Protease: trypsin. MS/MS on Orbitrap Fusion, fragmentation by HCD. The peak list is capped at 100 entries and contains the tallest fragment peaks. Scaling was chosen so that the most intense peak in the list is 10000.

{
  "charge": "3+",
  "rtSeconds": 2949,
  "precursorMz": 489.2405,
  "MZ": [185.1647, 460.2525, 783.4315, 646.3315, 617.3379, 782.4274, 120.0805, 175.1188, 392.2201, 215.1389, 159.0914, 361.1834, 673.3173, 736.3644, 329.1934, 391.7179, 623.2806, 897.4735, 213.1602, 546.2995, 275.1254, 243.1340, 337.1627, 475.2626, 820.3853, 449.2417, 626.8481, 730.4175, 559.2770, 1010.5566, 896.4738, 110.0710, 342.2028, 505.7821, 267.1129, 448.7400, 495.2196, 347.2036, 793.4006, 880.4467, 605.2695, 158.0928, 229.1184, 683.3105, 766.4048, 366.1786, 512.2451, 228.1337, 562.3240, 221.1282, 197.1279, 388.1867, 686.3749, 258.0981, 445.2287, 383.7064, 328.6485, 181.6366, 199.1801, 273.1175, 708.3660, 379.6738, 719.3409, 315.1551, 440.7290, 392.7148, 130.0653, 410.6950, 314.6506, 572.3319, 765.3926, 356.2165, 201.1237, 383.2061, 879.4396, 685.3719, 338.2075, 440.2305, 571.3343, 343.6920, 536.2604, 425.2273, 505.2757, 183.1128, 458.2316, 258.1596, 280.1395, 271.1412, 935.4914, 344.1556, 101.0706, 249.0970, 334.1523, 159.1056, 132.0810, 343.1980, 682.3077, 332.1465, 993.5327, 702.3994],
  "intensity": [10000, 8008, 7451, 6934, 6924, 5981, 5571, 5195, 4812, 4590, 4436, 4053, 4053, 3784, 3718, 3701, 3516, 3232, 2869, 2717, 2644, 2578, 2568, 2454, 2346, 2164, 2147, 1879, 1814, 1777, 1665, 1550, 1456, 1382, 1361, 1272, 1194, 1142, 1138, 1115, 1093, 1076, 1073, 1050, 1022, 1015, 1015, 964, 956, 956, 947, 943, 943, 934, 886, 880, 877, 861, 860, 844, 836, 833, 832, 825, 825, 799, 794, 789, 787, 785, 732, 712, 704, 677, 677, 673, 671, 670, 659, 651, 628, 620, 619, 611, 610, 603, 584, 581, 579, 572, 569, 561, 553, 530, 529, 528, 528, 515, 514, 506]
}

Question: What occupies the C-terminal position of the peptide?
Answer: Arginine, written R.

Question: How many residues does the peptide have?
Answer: Residues: 12.

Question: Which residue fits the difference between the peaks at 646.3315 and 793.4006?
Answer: Gap 147.0691: phenylalanine (F), residue mass 147.0684.

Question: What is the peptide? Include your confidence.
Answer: HHGLNNFWVADR [99%]

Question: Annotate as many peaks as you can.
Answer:
ion	m/z
H immonium	110.0710
F immonium	120.0805
y1-NH3	158.0928
W immonium	159.0914
y1	175.1188
y2-NH3	273.1175
b2	275.1254
b5(2+)	280.1395
y5-NH3(2+)	315.1551
b6-NH3(2+)	328.6485
b3	332.1465
b6(2+)	337.1627
y3-NH3	344.1556
y3	361.1834
b7(2+)	410.6950
b4	445.2287
y4	460.2525
b8-NH3(2+)	495.2196
b5	559.2770
y5	646.3315
b6	673.3173
y6	793.4006
b7	820.3853
Probably co-isolated: LVEILNPNNKPGR (3+, m/z 488.62): b2 213.1602, y3 329.1934, b3 342.2028, y5 571.3343, y6 685.3719, y7 782.4274, y8 896.4738